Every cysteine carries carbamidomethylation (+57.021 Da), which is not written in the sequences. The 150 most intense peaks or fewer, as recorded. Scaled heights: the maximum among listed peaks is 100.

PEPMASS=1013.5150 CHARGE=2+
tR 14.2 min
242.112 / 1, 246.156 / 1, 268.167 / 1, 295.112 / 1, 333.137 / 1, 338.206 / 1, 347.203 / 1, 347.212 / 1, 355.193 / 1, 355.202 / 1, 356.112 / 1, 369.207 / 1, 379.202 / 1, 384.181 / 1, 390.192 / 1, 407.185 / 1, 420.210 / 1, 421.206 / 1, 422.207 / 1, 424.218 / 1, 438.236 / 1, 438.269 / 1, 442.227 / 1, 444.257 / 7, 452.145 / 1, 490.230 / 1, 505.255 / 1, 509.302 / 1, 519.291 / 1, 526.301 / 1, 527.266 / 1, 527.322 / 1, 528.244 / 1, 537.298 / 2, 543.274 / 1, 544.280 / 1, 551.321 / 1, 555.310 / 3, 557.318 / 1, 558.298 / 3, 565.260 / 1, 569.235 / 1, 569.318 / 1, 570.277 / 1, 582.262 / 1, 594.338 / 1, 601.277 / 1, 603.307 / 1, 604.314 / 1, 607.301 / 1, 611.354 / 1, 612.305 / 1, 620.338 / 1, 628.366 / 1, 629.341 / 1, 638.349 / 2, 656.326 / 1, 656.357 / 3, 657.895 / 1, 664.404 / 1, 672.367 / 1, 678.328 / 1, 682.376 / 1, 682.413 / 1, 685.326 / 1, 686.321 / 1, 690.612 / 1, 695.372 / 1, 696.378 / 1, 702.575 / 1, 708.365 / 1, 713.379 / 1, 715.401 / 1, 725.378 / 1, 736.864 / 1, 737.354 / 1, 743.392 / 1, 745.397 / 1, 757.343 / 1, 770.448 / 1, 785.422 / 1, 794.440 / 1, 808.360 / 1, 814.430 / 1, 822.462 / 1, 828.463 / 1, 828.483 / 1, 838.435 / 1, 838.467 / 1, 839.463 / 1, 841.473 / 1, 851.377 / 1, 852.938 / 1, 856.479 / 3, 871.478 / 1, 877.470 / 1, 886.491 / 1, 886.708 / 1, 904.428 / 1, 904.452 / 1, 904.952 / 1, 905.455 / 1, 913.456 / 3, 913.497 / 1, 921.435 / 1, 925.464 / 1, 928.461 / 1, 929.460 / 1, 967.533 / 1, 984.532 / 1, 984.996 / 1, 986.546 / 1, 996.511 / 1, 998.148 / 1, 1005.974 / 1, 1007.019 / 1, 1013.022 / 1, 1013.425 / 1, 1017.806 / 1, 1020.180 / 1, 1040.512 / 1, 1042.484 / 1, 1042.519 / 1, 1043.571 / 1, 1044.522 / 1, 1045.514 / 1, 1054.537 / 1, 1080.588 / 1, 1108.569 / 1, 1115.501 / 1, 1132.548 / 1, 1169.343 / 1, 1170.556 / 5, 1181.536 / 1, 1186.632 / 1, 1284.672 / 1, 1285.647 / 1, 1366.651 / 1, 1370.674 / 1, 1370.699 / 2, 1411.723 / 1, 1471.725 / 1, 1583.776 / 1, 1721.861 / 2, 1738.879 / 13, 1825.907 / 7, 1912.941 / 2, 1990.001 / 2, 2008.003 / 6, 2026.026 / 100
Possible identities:
1. LSSPGITSIGANNQGANPTAR - 99%
Elemental formula: C83H140N28O31 | Precursor mass error: -4.2 ppm | Explained intensity: 79% | Organism: Akkermansia muciniphila | Measured neutral mass: 2025.015 Da | Order taken from the database: P4-G5, N13-G15, A20-R21
Annotation: 246.156 y2 | 347.203 y3 | 444.257 y4 | 558.298 y5 | 629.341 y6 | 928.461 y9 | 1170.556 y12 | 1370.674 y14 | 1471.725 y15 | 1738.879 y18 | 1825.907 y19 | 913.456 y19(2+) | 1912.941 y20 | 442.227 b5 | 555.310 b6 | 656.357 b7 | 743.392 b8 | 856.479 b9 | 913.497 b10 | 984.532 b11 | 612.305 y6-NH3 | 1721.861 y18-NH3 | 904.452 y19-H2O(2+) | 424.218 b5-H2O | 537.298 b6-H2O | 638.349 b7-H2O | 725.378 b8-H2O | 838.467 b9-H2O | 628.366 a7 | 715.401 a8 | 828.483 a9 | 2026.026 parent | 242.112 int SPG | 268.167 int PGI | 839.463 b9-H2O M+1 | 904.952 y19-H2O(2+) M+1 | 929.460 y9 M+1

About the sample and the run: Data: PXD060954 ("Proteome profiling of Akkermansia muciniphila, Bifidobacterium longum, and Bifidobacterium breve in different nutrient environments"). Sample species: Akkermansia muciniphila ATCC BAA-835. Experimental condition: strain: ATCC BAA-835; treatment: monoculture; medium: BHI base medium; material: cell pellet; time: 24 h. Proteins were digested with trypsin. Tandem mass spectra were obtained on timsTOF Pro.